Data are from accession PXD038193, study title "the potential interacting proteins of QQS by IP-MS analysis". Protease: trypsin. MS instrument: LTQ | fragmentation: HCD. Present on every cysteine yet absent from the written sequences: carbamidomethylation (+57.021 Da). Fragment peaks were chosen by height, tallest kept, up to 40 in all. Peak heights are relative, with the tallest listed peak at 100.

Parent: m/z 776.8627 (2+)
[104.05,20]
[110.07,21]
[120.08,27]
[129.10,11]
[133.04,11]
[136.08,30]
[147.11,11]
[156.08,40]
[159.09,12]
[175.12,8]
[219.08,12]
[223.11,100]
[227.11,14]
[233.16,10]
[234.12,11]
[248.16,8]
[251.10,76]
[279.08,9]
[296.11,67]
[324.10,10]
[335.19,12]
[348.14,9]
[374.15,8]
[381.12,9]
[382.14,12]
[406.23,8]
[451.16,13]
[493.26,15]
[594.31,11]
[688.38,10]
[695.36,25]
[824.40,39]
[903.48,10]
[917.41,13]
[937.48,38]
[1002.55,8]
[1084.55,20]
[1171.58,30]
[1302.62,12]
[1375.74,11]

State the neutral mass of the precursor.
Subtract 1.00728 from the m/z and multiply the result by 2: 1551.711 Da.

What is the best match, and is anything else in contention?
SYMSFIETTSASTK (99%)

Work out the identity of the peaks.
147.11,y(1)
248.16,y(2)
335.19,y(3)
406.23,y(4)
493.26,y(5)
594.31,y(6)
695.36,y(7)
824.40,y(8)
937.48,y(9)
1084.55,y(10)
1171.58,y(11)
1302.62,y(12)
251.10,b(2)
382.14,b(3)
129.10,y(1)-H2O
451.16,b(4)-H2O
223.11,a(2)
219.08,int MS
104.05,immonium M
120.08,immonium F
136.08,immonium Y